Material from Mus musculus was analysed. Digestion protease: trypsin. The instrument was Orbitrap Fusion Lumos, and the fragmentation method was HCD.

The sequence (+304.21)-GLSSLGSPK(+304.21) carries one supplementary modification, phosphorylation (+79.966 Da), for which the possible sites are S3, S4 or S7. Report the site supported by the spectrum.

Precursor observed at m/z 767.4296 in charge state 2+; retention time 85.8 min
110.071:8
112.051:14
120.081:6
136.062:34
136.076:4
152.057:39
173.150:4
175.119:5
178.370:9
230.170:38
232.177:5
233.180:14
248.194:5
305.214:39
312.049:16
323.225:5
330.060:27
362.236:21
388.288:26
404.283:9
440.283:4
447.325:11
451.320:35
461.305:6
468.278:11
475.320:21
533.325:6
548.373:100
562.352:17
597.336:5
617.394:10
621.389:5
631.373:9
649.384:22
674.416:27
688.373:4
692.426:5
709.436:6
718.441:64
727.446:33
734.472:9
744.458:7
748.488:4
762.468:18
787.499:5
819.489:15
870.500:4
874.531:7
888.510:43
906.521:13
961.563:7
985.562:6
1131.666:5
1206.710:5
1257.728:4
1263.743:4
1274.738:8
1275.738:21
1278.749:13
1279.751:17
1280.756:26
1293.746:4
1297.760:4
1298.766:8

Checked against b4 at 649.384, b5 at 762.468 and b6 at 819.489: S7 fits, no fit for S4. With the modification on S7 there is a fit to b3 at 562.352, b4 at 649.384 and b5 at 762.468; with it on S3 there is not. S7 is the site: (+304.21)-GLSSLGS(+79.97)PK(+304.21).

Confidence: 99%
Ions assigned: 451.320 (y1) | 548.373 (y2) | 362.236 (b1) | 475.320 (b2) | 562.352 (b3) | 649.384 (b4) | 762.468 (b5) | 819.489 (b6) | 617.394 (y3-H3PO4) | 674.416 (y4-H3PO4) | 787.499 (y5-H3PO4) | 874.531 (y6-H3PO4) | 961.563 (y7-H3PO4) | 631.373 (b4-H2O) | 744.458 (b5-H2O) | 888.510 (b7-H3PO4) | 985.562 (b8-H3PO4) | 447.325 (a2) | 621.389 (a4) | 734.472 (a5) | 718.441 (p-H3PO4++) | 305.214 (whole tag)